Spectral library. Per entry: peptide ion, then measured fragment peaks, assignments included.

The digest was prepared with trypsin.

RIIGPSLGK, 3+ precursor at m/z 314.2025
69.070;5
70.065;85 imm(P)
71.623;3
72.081;8
72.365;3
80.627;3
84.081;26 imm(K-NH3)
86.097;100 imm(L/I)
89.060;17
91.054;78
92.431;4
100.076;4
102.091;14
103.075;5
107.480;4
112.086;4 imm(R-NH3)
114.102;5
120.081;6
121.917;3
123.117;4
129.102;22 y1-H2O
130.087;3 y1-NH3
133.086;5
147.113;6 y1
149.023;23
155.082;3 int(GP)
157.109;6
161.151;3
163.133;6
167.836;4
202.107;5
204.135;18 y2
214.460;3
223.063;14
225.043;4
225.112;8
242.197;14 a2
267.116;6
270.191;29 b2
370.046;4
395.487;4
404.250;14 y4
440.298;19 b4
677.562;4
699.886;4
888.985;4
912.551;4
Assignment confidence: confident, 98%

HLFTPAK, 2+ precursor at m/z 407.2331
84.083;2
86.101;2
110.073;10 imm(H)
120.080;1 imm(F)
129.106;5
130.084;2 y1-NH3
136.077;2
138.063;1
147.112;8 y1
178.131;3
187.141;1
195.072;1
206.124;1
212.106;2
218.152;2 y2
223.153;14 a2
233.163;1 int(LF-CO)
244.167;2
251.148;17 b2
251.166;2
261.159;1 int(LF)
271.154;1
297.198;2
315.198;11 y3
315.211;4
331.198;1
380.195;2
380.215;9 b3-H2O
384.240;1
416.261;3
427.210;1
432.224;3
474.769;2
481.240;4
481.254;8 b4-H2O
481.268;3
499.253;4
499.272;11 b4
519.295;2
522.933;1
529.360;1
534.291;1
545.317;4 y5-H2O
563.316;12 y5
563.347;3
578.313;1 b5-H2O
595.270;1
595.314;2
623.329;1
639.355;1 a6
649.351;4 b6-H2O
658.395;2 y6-H2O
667.330;2
667.353;6 b6
667.381;3
676.384;5
676.409;14 y6
685.368;3
710.315;1
795.422;5
809.388;1
813.464;100
982.459;4
1195.618;1
Assignment confidence: confident, 98%